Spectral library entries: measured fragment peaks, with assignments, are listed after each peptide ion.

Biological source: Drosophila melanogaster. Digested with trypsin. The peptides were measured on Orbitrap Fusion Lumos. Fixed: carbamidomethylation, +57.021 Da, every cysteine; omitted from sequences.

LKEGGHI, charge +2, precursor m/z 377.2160
84.080 [12] "K-NH3 immonium"; 86.096 [18] "L/I immonium"; 101.070 [5]; 110.070 [14] "H immonium"; 120.080 [16]; 129.101 [100];
130.085 [3]; 132.101 [4] "y1"; 136.075 [17]; 143.118 [4]; 147.112 [7]; 158.092 [4];
175.118 [9]; 177.102 [4]; 195.085 [2]; 197.165 [3]; 221.128 [70]; 225.160 [3] "b2-NH3";
232.613 [2]; 233.641 [2]; 235.143 [3]; 242.186 [5] "b2"; 251.149 [3] "y2-H2O"; 252.109 [7] "internal GGH";
262.151 [61]; 269.161 [22] "y2"; 297.671 [6]; 310.174 [7]; 311.668 [3] "b6²⁺"; 312.167 [4];
326.182 [5] "y3"; 335.146 [19]; 353.157 [11]; 359.193 [7]; 363.141 [16]; 381.152 [31] "internal EGGH";
383.204 [21] "y4"; 399.161 [6]; 409.215 [2]; 449.248 [3]; 466.260 [4]; 481.241 [5];
487.218 [2]; 487.228 [3]; 488.213 [16]; 489.236 [5]; 490.244 [9]; 494.236 [50] "y5-H2O";
505.238 [55]; 509.247 [16]; 512.247 [57] "y5"; 527.252 [6]; 537.303 [3]; 583.270 [3];
589.316 [3]; 590.310 [4]; 594.332 [4] "a6"; 622.329 [9] "b6"; 623.316 [17] "y6-NH3"; 625.321 [5];
640.343 [61] "y6"; 640.352 [5]; 652.306 [11]; 653.297 [7]
Chance of being right: 99%